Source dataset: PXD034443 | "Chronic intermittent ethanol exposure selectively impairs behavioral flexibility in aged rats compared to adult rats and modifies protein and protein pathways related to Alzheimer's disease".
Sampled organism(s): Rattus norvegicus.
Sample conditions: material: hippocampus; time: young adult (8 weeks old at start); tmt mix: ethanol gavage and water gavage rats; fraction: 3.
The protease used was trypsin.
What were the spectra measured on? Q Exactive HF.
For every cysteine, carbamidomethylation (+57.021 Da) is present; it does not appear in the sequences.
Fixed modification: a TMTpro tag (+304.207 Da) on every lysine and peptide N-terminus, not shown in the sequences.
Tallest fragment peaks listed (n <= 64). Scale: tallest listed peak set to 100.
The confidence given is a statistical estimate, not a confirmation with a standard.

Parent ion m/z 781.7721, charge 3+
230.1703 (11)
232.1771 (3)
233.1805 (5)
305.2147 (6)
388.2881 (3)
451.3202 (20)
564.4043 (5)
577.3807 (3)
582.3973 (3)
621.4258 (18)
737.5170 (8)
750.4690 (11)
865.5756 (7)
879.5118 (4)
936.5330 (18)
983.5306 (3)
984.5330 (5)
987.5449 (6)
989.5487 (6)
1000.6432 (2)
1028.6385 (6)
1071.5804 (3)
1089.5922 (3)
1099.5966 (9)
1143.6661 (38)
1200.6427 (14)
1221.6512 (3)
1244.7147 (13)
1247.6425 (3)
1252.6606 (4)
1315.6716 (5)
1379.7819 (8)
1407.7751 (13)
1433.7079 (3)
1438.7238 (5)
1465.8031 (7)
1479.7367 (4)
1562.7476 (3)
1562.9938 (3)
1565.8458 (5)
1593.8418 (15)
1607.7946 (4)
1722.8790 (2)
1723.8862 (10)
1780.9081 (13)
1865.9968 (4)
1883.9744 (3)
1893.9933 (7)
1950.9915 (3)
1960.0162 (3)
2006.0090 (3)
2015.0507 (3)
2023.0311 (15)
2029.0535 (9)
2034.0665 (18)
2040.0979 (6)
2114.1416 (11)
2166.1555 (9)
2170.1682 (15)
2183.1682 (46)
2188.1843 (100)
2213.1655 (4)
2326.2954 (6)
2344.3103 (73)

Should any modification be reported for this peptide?
The answer is no.

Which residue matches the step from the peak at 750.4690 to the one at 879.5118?
With a residue mass of 129.0426, glutamate (E) matches the gap of 129.0428.

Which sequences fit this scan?
1. KQYDTYGEEGLK (99%)

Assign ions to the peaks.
{"tag ion": 305.2147, "y1": 451.3202, "y2": 564.4043, "y3": 621.4258, "b1": 737.5170, "y4": 750.4690, "b2": 865.5756, "y5": 879.5118, "y6": 936.5330, "a3": 1000.6432, "b3": 1028.6385, "y7": 1099.5966, "b4": 1143.6661, "y8": 1200.6427, "b5": 1244.7147, "y9": 1315.6716, "a6": 1379.7819, "b6": 1407.7751, "a8": 1565.8458, "b8": 1593.8418, "b9": 1722.8790}

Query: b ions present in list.
b1, b2, b3, b4, b5, b6, b8 and b9.